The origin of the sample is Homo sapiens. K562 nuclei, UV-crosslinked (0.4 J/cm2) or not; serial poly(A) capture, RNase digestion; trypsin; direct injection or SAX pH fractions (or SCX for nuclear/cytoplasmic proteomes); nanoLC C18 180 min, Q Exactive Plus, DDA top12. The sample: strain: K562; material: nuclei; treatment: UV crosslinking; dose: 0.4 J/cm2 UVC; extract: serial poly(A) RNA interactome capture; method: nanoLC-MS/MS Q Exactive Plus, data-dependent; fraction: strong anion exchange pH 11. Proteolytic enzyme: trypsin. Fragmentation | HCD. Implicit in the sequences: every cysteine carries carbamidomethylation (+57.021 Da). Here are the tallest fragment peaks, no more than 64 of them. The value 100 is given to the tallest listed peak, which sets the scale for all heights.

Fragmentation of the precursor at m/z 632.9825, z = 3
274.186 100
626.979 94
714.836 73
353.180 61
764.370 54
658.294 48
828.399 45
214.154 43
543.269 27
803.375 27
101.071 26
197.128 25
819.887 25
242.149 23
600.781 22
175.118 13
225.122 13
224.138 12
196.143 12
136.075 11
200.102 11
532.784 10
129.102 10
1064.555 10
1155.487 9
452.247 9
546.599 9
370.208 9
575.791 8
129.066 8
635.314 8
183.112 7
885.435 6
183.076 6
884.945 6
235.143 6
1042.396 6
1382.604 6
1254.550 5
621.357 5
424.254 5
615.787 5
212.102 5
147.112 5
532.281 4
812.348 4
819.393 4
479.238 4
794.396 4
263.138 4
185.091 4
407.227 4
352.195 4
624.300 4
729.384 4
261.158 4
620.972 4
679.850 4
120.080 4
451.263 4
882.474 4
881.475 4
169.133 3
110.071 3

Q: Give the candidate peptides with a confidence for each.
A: QLQVLDDQGPEREDVR
Assignment confidence: almost certain

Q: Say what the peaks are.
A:
175.12	y1
274.19	y2
479.24	y8++
543.27	y9++
600.78	y10++
658.29	y11++
714.84	y12++
764.37	y13++
828.40	y14++
884.95	y15++
242.15	b2
370.21	b3
819.39	y14-H2O++
819.89	y14-NH3++
224.14	b2-H2O
225.12	b2-NH3
352.20	b3-H2O
353.18	b3-NH3
451.26	b4-H2O
452.25	b4-NH3
794.40	b7-H2O
803.38	b14-H2O++
101.07	a1
214.15	a2
626.98	prec-H2O+++

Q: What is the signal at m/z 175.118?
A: m/z 175.118 is identified as y1, representing the last residue (R), charge 1+.

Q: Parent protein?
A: Msx2-interacting protein (SPEN, Q96T58), residues 1115 to 1130.

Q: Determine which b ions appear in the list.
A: b2 and b3.